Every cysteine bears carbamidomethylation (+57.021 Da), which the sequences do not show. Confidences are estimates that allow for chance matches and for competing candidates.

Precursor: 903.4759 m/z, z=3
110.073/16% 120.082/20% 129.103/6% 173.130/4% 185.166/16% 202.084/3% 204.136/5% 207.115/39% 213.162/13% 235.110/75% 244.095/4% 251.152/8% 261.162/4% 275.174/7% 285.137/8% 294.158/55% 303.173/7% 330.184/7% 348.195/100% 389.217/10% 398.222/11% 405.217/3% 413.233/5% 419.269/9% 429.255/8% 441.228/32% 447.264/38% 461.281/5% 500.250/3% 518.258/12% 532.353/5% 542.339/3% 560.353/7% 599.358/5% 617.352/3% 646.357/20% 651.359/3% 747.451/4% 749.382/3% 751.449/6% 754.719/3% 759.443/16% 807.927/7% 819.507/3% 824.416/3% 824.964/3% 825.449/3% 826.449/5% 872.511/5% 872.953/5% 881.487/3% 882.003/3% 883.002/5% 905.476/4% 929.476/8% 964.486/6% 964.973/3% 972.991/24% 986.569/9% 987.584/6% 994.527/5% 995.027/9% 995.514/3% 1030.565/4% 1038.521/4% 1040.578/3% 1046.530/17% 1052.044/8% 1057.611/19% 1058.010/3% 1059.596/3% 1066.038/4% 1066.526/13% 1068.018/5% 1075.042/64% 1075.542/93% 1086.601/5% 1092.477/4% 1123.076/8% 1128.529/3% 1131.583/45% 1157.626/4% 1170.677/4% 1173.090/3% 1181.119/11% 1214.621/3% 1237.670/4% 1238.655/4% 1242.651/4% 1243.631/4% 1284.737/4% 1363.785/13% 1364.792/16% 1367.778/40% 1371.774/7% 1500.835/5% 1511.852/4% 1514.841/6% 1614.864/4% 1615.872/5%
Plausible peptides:
1) SFLVLGFSNENESNIANIIKENAGK - secure, 99%
Elemental formula: C119H190N32O40; Precursor mass error: +8.9 ppm; Protein match: DNA topoisomerase 2-binding protein 1 (TOPBP1, Q92547); Precursor neutral mass: 2707.406 Da
Annotated peaks: {"120.082": "imm(F)", "129.103": "y1-H2O", "185.166": "internal-LV-CO", "202.084": "internal-SN", "204.136": "y2", "207.115": "a2", "213.162": "internal-LV", "235.110": "b2", "244.095": "internal-NE", "261.162": "internal-FL", "275.174": "y3", "330.184": "b3-H2O", "348.195": "b3", "389.217": "y4", "405.217": "internal-LGFS", "419.269": "a4", "429.255": "b4-H2O", "447.264": "b4", "500.250": "y5-H2O", "518.258": "y5", "532.353": "a5", "542.339": "b5-H2O", "560.353": "b5", "599.358": "b6-H2O", "646.357": "y6", "759.443": "y7", "807.927": "y15^2", "929.476": "y17^2", "964.486": "y18-NH3^2", "972.991": "y18^2", "986.569": "y9", "1040.578": "y10-NH3", "1046.530": "y19^2", "1057.611": "y10", "1066.038": "y20-H2O^2", "1066.526": "y20-NH3^2", "1075.042": "y20^2", "1075.542": "y20^2 isotope", "1123.076": "y21-NH3^2", "1131.583": "y21^2", "1170.677": "y11", "1181.119": "y22^2", "1237.670": "y23^2", "1284.737": "y12", "1371.774": "y13", "1500.835": "y14", "1614.864": "y15", "1615.872": "y15 isotope"}

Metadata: Taxonomy: Homo sapiens. Conditions of this sample: extract: whole proteome; method: triplex SILAC (light/medium/heavy), basic reversed-phase fractionation, Q Exactive; silac mix: light lenalidomide 1 uM, medium lenalidomide 10 uM, heavy DMSO; fraction: 01. The protein sample was treated with trypsin for digestion. Which fragmentation method? HCD.